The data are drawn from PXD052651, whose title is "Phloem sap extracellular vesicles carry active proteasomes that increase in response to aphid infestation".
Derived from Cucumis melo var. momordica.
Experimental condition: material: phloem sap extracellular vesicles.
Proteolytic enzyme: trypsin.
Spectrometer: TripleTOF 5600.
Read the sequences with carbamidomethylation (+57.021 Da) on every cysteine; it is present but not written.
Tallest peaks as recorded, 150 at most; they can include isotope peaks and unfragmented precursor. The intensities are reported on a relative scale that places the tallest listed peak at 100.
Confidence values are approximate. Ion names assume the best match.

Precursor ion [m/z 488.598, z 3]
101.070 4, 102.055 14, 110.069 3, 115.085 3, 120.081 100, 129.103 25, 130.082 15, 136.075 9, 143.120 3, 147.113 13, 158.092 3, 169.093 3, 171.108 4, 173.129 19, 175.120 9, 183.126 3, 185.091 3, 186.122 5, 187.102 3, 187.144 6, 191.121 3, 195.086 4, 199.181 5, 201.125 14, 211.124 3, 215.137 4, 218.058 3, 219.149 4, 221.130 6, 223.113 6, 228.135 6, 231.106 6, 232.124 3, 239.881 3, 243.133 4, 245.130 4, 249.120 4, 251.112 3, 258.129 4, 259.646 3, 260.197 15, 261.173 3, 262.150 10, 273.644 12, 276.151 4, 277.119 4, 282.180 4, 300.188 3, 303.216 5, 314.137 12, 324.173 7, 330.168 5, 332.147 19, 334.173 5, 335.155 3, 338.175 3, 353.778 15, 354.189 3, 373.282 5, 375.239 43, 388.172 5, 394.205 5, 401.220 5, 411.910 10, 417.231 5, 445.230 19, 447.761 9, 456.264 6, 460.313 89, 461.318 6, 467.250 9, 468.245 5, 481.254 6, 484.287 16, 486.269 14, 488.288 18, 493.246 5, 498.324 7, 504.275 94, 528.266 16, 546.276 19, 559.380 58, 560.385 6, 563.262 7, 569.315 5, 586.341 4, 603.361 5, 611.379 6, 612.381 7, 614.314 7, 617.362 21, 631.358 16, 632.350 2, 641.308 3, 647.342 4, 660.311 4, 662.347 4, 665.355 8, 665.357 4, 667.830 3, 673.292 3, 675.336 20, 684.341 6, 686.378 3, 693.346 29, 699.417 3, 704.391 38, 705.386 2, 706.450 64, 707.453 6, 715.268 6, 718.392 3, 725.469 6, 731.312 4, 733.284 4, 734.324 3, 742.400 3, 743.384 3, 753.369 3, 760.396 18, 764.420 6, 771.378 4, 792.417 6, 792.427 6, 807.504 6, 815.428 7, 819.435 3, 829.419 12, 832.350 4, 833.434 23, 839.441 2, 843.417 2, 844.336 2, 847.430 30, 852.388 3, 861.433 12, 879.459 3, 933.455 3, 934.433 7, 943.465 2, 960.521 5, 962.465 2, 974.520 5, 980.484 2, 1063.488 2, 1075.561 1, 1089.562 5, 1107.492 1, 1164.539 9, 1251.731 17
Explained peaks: y1 175.12; y2 262.15; y3 375.24; y4 504.28; y5 617.36; y6 704.39; y7 833.43; b2 186.12; b5 484.29; b6 631.36; b7 760.40; b8 847.43; b9 960.52; b10 1089.56; y1-NH3 158.09; y4-H2O 486.27; y6-H2O 686.38; y7-H2O 815.43; b3-NH3 282.18; b7-H2O 742.40; b7-NH3 743.38; b8-H2O 829.42; a6 603.36; a8 819.44; int. ESL 330.17; immonium E 102.06; immonium F 120.08
Suggested sequence: GKLNAFESLELSR
Probability: 0.99
Also possible: none found
Modified residues: none
Calculated mass: 1462.7780 Da
Backbone bonds with an ion: 9 of 12
Organism: Cucumis melo
Precursor neutral mass: 1462.772 Da
Residues the ladder does not order: G1-K2, L3-A5